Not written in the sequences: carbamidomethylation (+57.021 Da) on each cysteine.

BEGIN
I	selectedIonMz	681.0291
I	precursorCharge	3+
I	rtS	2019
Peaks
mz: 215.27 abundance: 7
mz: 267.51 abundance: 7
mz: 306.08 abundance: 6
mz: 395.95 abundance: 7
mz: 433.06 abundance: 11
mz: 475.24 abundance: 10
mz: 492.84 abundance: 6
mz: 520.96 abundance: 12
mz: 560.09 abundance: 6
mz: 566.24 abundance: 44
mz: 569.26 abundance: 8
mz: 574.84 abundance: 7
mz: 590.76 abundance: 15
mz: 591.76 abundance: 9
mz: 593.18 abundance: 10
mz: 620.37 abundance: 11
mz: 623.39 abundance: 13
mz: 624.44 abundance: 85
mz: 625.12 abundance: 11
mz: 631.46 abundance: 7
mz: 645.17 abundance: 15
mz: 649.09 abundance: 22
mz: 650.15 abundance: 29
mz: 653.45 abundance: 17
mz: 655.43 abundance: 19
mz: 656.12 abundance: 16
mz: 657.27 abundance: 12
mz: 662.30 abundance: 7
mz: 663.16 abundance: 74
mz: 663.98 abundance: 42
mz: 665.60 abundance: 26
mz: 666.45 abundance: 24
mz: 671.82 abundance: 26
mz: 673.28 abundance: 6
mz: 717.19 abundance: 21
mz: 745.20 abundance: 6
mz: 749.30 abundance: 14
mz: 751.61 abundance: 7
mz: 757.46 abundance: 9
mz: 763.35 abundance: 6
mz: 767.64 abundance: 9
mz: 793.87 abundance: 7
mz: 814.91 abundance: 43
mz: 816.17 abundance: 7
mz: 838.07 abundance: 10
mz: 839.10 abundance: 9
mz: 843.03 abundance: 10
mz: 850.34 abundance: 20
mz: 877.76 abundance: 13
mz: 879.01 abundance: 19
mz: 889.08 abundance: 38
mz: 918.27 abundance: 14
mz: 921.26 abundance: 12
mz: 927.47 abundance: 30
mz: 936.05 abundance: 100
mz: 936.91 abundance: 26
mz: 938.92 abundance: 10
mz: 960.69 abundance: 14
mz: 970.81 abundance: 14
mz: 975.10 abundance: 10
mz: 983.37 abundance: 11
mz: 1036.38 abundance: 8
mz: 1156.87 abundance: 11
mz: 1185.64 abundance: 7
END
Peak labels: 631.46 [y(6)], 1185.64 [y(11)], 593.18 [y(11)++], 757.46 [y(14)++], 814.91 [y(15)++], 850.34 [y(16)++], 879.01 [y(17)++], 936.05 [y(18)++], 624.44 [y(18)+++], 662.30 [y(19)+++], 927.47 [b(10)], 520.96 [b(11)++], 649.09 [y(12)-H2O++], 569.26 [b(12)-H2O++], 656.12 [b(13)++ or y(19)-H2O+++]
Plausible peptides:
* GINGADAQEALDRVGITVNK (near certain)
Modified residues: none
Share of listed intensity explained: 35%
Backbone bonds with an ion: 10 of 19
From protein: Serine hydroxymethyltransferase (glyA, B2UM06)
Protein positions: 470-489
Species: Akkermansia muciniphila

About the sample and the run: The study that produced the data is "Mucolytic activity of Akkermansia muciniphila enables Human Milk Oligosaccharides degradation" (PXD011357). The sample material stems from Akkermansia muciniphila ATCC BAA-835. The sample: strain: Muc T (ATCC BAA-835); material: cells; genotype: wild type; medium: basal medium with 0.5% purified mucin; time: 15 h. The sample was digested using trypsin. The instrument in this experiment was LTQ Orbitrap; ions were fragmented by CID. Fragment tolerance: 0.5 m/z.